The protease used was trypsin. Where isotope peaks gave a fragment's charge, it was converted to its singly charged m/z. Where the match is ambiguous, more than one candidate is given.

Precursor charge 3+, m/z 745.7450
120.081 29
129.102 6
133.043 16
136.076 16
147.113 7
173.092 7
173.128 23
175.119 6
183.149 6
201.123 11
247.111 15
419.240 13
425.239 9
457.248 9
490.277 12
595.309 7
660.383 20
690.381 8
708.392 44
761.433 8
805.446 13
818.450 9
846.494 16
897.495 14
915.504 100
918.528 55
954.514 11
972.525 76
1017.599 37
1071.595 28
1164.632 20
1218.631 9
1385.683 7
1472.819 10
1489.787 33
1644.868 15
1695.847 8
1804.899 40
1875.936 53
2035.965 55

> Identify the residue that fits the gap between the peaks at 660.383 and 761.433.
gap=101.050; residue=threonine (T); residue mass=101.048

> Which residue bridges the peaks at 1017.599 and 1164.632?
A difference of 147.033 is observed; it matches methionine (M) with oxidation, residue mass 147.035.

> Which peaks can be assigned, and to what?
y1 +R (175.119); y3 +PF (419.240); y4 +A (490.277); y6 +GL (660.383); y7 +T (761.433); y8 +G (818.450); y9 +P (915.504); y10 +G (972.525); y11 +V (1071.595); y12 +M[+15.9949] (1218.631); b4 (425.239); b7 +PSV (708.392); b8 +P (805.446); b9 +I (918.528); b10 +V (1017.599); b11 +M[+15.9949] (1164.632); y9-H2O (897.495); y10-H2O (954.514); b7-H2O (690.381); a2 (183.149); internal VM[+15.9949] (247.111); internal PIVM[+15.9949] (457.248); internal PVDPSV (595.309); immonium F (120.081)

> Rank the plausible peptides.
LPVDPSVPIVM[+15.9949]VGPGTGLAPFR (secure, 99%)

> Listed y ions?
y1, y3, y4, y6, y7, y8, y9, y10, y11 and y12.

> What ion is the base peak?
Ion y9 is the peak at m/z 915.504: the last 9 residues (PGTGLAPFR), charge 1+.

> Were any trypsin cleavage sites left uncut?
No, none.